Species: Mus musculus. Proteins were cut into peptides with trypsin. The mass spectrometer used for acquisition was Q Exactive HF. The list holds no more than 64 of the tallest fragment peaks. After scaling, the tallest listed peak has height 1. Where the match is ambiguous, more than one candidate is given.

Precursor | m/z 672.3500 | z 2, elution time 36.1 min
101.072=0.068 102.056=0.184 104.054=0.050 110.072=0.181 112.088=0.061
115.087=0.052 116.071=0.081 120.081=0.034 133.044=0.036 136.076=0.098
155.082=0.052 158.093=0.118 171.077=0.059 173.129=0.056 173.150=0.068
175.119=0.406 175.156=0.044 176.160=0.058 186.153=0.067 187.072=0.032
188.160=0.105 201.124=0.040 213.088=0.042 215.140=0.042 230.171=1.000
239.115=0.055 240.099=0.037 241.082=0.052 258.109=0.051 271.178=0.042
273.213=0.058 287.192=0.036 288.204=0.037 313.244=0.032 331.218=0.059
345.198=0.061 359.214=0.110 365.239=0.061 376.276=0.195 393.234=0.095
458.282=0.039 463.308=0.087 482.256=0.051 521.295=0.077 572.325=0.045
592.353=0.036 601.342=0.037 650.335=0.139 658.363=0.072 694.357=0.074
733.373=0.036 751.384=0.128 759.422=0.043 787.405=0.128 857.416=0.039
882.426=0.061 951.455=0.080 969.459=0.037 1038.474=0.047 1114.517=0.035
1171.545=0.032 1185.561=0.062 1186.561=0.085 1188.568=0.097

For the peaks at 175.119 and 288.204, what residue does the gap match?
Observed difference: 113.085. Matching residue: leucine or isoleucine (L/I). Residue mass: 113.084.

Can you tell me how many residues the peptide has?
9 amino acid residues.

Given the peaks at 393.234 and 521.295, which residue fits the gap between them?
A difference of 128.061 is observed; it matches glutamine (Q), residue mass 128.059.

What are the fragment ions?
  101.072 immonium Q
  102.056 immonium E
  104.054 immonium M
  112.088 immonium R-NH3
  136.076 immonium Y
  158.093 y1-NH3
  175.119 y1
  230.171 intact tag
  271.178 y2-NH3
  288.204 y2
  365.239 a1
  393.234 b1
  521.295 b2
  650.335 b3
  694.357 y6
  733.373 b4-H2O
  751.384 b4
  882.426 b5
  951.455 y8
  969.459 b6
  1038.474 b7-H2O

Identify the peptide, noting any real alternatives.
[TMT6plex]-YQETMSSIR
Conf.: confident